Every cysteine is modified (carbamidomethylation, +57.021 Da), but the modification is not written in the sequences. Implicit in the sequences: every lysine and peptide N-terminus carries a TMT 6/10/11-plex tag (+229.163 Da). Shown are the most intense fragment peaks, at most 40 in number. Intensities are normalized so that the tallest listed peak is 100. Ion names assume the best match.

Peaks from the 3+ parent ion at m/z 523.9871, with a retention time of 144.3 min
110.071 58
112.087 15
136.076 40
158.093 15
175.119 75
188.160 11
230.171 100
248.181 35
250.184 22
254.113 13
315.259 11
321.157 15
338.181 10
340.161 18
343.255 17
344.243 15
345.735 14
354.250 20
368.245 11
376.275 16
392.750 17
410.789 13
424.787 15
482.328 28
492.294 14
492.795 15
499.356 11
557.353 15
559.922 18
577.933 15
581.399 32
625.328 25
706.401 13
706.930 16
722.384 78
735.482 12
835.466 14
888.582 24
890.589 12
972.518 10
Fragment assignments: 110.071 [imm(H)], 112.087 [imm(R-17)], 136.076 [imm(Y)], 158.093 [y1-17], 175.119 [y1], 230.171 [cleaved tag], 250.184 [b2(2+)], 315.259 [a1], 321.157 [y2-17], 338.181 [y2], 343.255 [b1], 368.245 [b4(2+)], 424.787 [b5(2+)], 482.328 [b2-17], 499.356 [b2], 581.399 [b3-17], 625.328 [y5], 722.384 [y6], 735.482 [b4], 835.466 [y7], 972.518 [y8]
Shortlist:
1. LRVHLPSSIYR	firm
Mods: only the fixed ones | Molecular formula: C69[13C]4H121N20[15N]O17 | Mass error: +2.6 ppm | Matched intensity: 66% | Bonds covered: 8 of 10 | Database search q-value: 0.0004 | Source protein: Putative helicase MOV-10 (Mov10, P23249) | Location: 568-578 | Species: Mus musculus

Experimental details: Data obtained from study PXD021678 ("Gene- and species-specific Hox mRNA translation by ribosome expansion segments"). The sample analysed here came from Mus musculus. The study asks how a stem-loop in the 5' UTR of mouse Hoxa9 mRNA recruits ribosomes through rRNA expansion segment ES9S. RNA-protein complexes were pulled down with 4xS1m-aptamer fusion RNAs (Hoxa9 elements P3 and P4 in C3H/10T1/2 cell lysate; Hoxa9 IRES180 and an unrelated viral IRES in E11.5 embryo lysate) against an aptamer-only control, and quantified by TMT 6plex. Recorded for this sample: strain: C3H/10T1/2; material: cell lysate; extract: 4xS1m aptamer RNA pulldown, RNase A eluate. The proteins underwent trypsin digestion. Acquisition details: instrument LTQ Orbitrap Elite, fragmentation HCD.